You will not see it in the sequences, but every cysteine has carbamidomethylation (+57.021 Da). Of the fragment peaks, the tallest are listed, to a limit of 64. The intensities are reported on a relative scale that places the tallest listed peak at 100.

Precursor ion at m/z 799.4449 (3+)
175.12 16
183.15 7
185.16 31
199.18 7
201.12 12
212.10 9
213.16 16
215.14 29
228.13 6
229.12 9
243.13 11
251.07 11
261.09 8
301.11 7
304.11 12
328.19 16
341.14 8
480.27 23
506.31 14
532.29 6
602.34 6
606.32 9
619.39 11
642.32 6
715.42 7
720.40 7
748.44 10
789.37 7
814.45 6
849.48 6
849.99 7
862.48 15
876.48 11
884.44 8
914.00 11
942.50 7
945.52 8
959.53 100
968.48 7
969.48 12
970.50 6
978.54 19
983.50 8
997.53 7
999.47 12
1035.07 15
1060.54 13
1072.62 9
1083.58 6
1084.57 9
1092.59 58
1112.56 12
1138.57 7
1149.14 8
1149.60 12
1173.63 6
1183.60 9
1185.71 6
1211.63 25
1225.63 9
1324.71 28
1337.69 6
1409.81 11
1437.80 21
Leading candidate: VLDLEENRLELLPNEIAFLR
Probability: 99%
Modified residues: none
Molecular formula: C108H178N28O33
Monoisotopic mass: 2395.3111 Da
Mass error: +0.7 ppm
Share of listed intensity explained: 67%
Backbone bonds with an ion: 13 of 19
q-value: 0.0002
Residues whose order the peaks leave open: E6-E10, A17-L19
Ions assigned: 175.12 [y1] | 185.16 [a2] | 201.12 [int. LD-28] | 212.10 [int. PN] | 213.16 [b2] | 215.14 [int. LE-28] | 229.12 [int. LD] | 243.13 [int. LE] | 328.19 [b3] | 341.14 [int. PNE] | 480.27 [y8(2+)] | 506.31 [y4] | 606.32 [b10(2+)] | 619.39 [y5] | 748.44 [y6] | 862.48 [y7] | 914.00 [y15(2+)] | 942.50 [y8-17] | 959.53 [y8] | 978.54 [y16(2+)] | 1035.07 [y17(2+)] | 1072.62 [y9] | 1083.58 [y18-18(2+)] | 1092.59 [y18(2+)] | 1149.14 [y19(2+)] | 1185.71 [y10] | 1211.63 [b10] | 1324.71 [b11] | 1409.81 [y12-18] | 1437.80 [b12]

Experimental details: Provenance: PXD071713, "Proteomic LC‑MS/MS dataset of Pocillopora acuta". The sample was sourced from Pocillopora acuta. Experimental condition: material: whole larvae (pool of 10); time: planula larva. The peptides come from proteins digested with trypsin. Instrument: Q Exactive HF (fragmentation by HCD).